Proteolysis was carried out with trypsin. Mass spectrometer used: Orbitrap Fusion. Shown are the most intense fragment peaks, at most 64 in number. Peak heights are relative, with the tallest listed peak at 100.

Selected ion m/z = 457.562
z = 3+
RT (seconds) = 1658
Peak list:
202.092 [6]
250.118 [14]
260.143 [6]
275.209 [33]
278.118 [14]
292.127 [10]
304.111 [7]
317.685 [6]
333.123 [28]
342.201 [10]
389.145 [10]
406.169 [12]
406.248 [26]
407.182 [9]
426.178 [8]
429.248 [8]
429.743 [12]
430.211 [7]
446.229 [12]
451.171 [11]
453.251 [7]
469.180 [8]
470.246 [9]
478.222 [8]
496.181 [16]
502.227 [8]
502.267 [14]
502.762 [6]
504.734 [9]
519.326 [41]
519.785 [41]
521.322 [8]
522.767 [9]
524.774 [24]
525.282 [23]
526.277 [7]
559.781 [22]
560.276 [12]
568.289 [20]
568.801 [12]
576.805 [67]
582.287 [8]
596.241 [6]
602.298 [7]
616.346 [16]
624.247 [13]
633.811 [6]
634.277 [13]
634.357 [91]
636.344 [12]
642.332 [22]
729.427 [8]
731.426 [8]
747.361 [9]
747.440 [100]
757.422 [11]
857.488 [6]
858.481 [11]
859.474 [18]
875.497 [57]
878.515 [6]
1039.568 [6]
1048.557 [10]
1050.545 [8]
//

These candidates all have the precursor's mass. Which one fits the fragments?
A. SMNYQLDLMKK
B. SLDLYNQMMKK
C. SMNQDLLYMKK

Choice A, SMNYQLDLMKK.

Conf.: 0.99
Annotation: {"275.209": "y2+", "406.248": "y3+", "519.326": "y4+", "634.357": "y5+", "317.685": "y5++", "747.440": "y6+", "875.497": "y7+", "519.785": "y8++", "576.805": "y9++", "642.332": "y10++", "333.123": "b3+", "496.181": "b4+", "624.247": "b5+", "616.346": "y5-H2O+", "729.427": "y6-H2O+", "857.488": "y7-H2O+", "858.481": "y7-NH3+", "429.248": "y7-H2O++", "429.743": "y7-NH3++", "568.289": "y9-NH3++", "633.811": "y10-NH3++", "260.143": "internal MK", "292.127": "internal YQ", "342.201": "internal LDL", "406.169": "internal NYQ"}